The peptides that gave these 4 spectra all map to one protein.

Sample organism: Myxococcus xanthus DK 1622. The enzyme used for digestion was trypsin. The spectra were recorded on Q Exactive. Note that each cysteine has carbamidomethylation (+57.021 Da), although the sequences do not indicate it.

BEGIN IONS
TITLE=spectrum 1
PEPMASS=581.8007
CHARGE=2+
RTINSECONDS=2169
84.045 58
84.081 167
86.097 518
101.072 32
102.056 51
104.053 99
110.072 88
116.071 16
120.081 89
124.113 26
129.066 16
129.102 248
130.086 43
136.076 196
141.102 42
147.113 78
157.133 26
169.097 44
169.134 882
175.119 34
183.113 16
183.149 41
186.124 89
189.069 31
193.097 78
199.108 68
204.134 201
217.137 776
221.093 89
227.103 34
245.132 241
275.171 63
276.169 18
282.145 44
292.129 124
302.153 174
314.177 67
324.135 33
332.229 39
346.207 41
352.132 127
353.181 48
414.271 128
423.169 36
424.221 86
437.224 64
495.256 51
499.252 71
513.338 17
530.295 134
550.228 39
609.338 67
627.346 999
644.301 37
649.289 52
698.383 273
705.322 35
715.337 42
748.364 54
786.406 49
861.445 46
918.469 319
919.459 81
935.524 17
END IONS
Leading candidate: LMGYAPPSAAGK, probability 99%
Matched peaks: 84.081 = imm. K-NH3; 86.097 = imm. L/I; 101.072 = AG-CO internal; 104.053 = imm. M; 129.066 = AG internal; 129.102 = y1-H2O; 130.086 = y1-NH3; 136.076 = imm. Y; 141.102 = AP-CO internal; 147.113 = y1; 169.097 = AP internal; 186.124 = y2-H2O; 189.069 = MG internal; 193.097 = GY-CO internal; 204.134 = y2; 217.137 = a2; 221.093 = GY internal; 245.132 = b2; 275.171 = y3; 282.145 = PPS internal; 292.129 = GYA internal; 302.153 = b3; 314.177 = y7^2; 346.207 = y4; 352.132 = MGY internal; 353.181 = APPS internal; 423.169 = MGYA internal; 424.221 = PPSAA internal; 530.295 = y6; 609.338 = y7-H2O; 627.346 = y7; 698.383 = y8; 861.445 = y9; 918.469 = y10

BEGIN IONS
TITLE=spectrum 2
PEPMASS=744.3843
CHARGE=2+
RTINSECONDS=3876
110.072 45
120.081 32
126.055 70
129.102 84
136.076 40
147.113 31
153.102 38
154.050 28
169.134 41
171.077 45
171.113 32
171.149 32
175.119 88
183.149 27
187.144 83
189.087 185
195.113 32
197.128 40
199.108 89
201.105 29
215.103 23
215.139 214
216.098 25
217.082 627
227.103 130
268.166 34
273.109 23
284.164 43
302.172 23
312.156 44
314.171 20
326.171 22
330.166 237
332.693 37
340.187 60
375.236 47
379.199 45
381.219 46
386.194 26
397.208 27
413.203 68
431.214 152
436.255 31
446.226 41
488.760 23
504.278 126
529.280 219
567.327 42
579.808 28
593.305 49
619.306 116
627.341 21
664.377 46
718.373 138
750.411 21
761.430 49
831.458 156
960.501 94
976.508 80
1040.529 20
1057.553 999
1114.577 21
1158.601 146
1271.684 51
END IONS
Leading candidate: SELTPELVDESLR, probability 99%
Matched peaks: 171.113 = TP-CO internal; 175.119 = y1; 187.144 = LT-CO internal; 189.087 = a2; 197.128 = LT-H2O internal; 199.108 = TP internal; 215.103 = VD internal; 215.139 = LT internal; 217.082 = b2; 227.103 = PE internal; 302.172 = a3; 312.156 = b3-H2O; 330.166 = b3; 340.187 = PEL internal; 375.236 = y3; 413.203 = b4-H2O; 431.214 = b4; 504.278 = y4; 529.280 = y9^2; 579.808 = y10^2; 619.306 = y5; 627.341 = y11-H2O^2; 718.373 = y6; 831.458 = y7; 960.501 = y8; 1040.529 = y9-NH3; 1057.553 = y9; 1158.601 = y10; 1271.684 = y11

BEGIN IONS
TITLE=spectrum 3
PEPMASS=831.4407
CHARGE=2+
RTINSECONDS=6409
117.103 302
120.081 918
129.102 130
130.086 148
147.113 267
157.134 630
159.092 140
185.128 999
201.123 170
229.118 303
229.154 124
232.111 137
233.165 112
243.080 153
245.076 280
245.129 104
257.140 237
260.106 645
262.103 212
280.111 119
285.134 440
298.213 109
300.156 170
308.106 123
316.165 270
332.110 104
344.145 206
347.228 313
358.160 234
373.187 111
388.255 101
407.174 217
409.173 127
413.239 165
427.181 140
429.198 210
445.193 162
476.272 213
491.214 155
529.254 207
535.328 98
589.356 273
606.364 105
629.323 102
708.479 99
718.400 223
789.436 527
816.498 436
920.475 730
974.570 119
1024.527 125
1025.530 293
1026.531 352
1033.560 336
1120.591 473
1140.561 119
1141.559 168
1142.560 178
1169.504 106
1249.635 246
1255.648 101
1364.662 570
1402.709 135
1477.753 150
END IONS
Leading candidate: LAIDESLMAELESIK, probability 99%
Matched peaks: 129.102 = y1-H2O; 130.086 = y1-NH3; 147.113 = y1; 157.134 = a2; 185.128 = b2; 201.123 = SL internal; 229.118 = ID internal; 245.076 = DE internal; 298.213 = b3; 300.156 = AID internal; 332.110 = DES internal; 347.228 = y3; 358.160 = IDE internal; 413.239 = b4; 429.198 = AIDE internal; 445.193 = IDES internal; 476.272 = y4; 589.356 = y5; 718.400 = y6; 789.436 = y7; 920.475 = y8; 1033.560 = y9; 1120.591 = y10; 1249.635 = y11; 1364.662 = y12; 1477.753 = y13

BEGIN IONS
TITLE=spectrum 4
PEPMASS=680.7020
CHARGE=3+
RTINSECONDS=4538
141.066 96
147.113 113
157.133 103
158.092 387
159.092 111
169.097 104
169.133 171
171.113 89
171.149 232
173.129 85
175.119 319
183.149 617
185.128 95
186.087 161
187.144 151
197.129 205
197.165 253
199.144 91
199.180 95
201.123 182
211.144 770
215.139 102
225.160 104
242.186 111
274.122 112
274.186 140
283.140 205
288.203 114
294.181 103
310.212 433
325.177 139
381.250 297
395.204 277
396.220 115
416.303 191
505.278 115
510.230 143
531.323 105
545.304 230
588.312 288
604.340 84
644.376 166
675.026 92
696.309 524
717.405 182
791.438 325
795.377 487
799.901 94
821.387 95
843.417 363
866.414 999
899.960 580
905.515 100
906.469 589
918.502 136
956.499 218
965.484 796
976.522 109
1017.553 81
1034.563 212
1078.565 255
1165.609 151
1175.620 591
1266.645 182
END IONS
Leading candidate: KLLSGQFTMKDFVEQIR, probability 99%
Matched peaks: 158.092 = y1-NH3; 169.133 = b3-H2O^2; 175.119 = y1; 225.160 = b2-NH3; 242.186 = b2; 288.203 = y2; 396.220 = y6^2; 545.304 = y4; 644.376 = y5; 675.026 = parent-NH3^3; 791.438 = y6; 799.901 = y13^2; 843.417 = y14^2; 899.960 = y15^2; 906.469 = y7; 956.499 = y16^2; 1034.563 = y8; 1165.609 = y9; 1266.645 = y10

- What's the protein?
  Signal recognition particle protein (ffh, Q1D2W0).

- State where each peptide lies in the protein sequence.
  SELTPELVDESLR (20-32), LAIDESLMAELESIK (204-218), KLLSGQFTMKDFVEQIR (331-347), LMGYAPPSAAGK (512-523).

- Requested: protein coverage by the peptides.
  10% of the protein: 57 of 548 residues.